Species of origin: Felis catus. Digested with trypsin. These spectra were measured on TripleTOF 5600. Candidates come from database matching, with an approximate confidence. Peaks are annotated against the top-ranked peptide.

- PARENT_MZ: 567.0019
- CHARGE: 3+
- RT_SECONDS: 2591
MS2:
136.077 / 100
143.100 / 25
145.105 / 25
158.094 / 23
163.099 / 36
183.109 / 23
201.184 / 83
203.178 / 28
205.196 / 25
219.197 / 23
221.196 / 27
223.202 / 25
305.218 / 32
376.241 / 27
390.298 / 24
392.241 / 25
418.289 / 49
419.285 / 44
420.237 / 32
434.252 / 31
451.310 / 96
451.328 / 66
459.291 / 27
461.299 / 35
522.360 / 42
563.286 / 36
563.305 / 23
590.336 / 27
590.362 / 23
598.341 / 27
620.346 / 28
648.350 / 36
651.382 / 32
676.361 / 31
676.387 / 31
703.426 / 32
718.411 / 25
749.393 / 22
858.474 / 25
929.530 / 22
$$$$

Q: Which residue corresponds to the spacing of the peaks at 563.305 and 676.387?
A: The separation is 113.082, consistent with leucine or isoleucine (L/I) at residue mass 113.084.

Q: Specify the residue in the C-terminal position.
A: Residue: lysine (K).

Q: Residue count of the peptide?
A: Peptide length = 10 residues.

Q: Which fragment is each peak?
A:
451.310	y1
522.360	y2
434.252	b1
563.305	b2
676.387	b3
858.474	b5-18
929.530	b6-18
305.218	intact tag

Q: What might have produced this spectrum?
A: (+304.21)-EELLSAMVAK(+304.21) (0.98)

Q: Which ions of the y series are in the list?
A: y1 and y2.

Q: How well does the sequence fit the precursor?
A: With a calculated m/z of 567.0022, the error comes to -0.5 ppm.